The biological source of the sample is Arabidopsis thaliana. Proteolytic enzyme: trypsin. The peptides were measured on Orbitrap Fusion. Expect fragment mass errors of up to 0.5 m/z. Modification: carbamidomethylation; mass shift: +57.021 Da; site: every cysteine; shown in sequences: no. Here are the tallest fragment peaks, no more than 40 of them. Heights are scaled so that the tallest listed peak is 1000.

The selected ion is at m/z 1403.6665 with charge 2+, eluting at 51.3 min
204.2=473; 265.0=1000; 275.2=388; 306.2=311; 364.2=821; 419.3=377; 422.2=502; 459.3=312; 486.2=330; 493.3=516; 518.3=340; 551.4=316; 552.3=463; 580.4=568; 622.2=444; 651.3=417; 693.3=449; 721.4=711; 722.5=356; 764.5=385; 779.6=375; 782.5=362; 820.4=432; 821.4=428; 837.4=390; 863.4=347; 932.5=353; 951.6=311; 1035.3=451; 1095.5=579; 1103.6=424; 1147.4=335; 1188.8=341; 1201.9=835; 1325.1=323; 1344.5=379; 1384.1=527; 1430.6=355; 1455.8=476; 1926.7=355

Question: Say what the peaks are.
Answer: y2 = 204.2 | b2 = 265.0 | y3 = 275.2 | b3 = 364.2 | y4 = 422.2 | b4-H2O = 459.3 | y5 = 493.3 | y6 = 622.2 | b6-H2O = 693.3 | y7 = 721.4 | y7 iso1 = 722.5 | b7 = 782.5 | y8 = 820.4 | b8-H2O = 863.4 | y9 = 951.6 | y11 = 1095.5

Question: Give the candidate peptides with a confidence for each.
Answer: TYVLSFAVGDANNACQGSMVVEAFAGK, high, 99%

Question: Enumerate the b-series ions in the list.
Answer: b2, b3 and b7.

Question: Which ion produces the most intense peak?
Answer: The peak at m/z 265.0 is b2: the first 2 residues (TY), charge 1+.

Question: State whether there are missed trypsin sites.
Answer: None present.